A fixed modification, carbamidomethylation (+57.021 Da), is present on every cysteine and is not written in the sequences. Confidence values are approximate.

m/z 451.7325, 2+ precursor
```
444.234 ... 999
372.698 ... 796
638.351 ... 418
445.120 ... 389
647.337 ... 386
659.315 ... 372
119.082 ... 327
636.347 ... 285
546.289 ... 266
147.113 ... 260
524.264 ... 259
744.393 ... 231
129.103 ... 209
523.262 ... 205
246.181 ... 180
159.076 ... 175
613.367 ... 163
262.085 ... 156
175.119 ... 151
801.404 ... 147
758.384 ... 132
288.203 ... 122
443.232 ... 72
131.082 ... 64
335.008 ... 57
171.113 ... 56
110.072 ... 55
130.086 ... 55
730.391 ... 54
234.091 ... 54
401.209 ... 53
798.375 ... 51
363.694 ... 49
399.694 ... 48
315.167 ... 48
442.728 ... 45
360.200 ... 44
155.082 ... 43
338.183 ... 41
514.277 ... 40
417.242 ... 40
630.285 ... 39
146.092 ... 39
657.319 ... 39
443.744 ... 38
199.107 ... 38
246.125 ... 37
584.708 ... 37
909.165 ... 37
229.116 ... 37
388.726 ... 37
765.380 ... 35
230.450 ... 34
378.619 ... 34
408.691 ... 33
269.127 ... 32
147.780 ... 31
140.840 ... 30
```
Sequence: TGPTEEIR
Confidence: 99%
Alternative assignments: none
Monoisotopic mass: 901.4505 Da | Matched intensity: 31% | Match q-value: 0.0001 | Taxon: Homo sapiens | Measured neutral mass: 901.450 Da
Explained peaks:
175.119 → y(1)
288.203 → y(2)
417.242 → y(3)
546.289 → y(4)
647.337 → y(5)
744.393 → y(6)
372.698 → y(6)++
801.404 → y(7)
401.209 → y(7)++
159.076 → b(2)
315.167 → y(5)-H2O++
363.694 → y(6)-H2O++
131.082 → a(2)
442.728 → precursor-H2O++

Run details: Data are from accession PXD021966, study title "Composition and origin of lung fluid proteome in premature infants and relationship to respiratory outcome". Species sampled: Homo sapiens. Sample details: material: tracheal aspirate; clinical group: intubated premature infant with lung injury. Protein cleavage by trypsin. Peptides were fragmented with HCD and the spectra were recorded on Q Exactive.